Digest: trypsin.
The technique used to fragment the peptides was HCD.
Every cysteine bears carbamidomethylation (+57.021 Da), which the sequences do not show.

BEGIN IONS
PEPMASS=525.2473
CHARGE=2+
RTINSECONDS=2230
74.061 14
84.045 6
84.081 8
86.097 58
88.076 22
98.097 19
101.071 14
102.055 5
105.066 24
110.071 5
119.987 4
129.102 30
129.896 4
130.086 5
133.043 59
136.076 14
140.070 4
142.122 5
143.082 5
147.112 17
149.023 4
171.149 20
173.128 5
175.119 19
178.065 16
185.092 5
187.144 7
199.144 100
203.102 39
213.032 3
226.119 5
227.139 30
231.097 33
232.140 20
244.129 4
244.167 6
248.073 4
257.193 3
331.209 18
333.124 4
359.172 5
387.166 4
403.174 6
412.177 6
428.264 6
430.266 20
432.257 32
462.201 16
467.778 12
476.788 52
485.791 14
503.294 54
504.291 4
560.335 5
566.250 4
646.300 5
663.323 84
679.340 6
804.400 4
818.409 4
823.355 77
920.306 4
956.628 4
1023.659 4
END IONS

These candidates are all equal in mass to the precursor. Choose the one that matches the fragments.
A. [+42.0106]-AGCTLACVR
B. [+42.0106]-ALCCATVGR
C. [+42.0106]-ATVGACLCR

It is B, [+42.0106]-ALCCATVGR.

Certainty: 99%
Peak identities: imm(T) 74.06 | imm(L/I) 86.10 | imm(C(cam)) 133.04 | y_1 175.12 | a_2 199.14 | b_2 227.14 | y_2 232.14 | y_3 331.21 | internal CAT 333.12 | a_3 359.17 | b_3 387.17 | y_7-H2O 2+ 403.17 | y_7 2+ 412.18 | y_4 432.26 | y_5 503.29 | y_6-NH3 646.30 | y_6 663.32 | y_7 823.36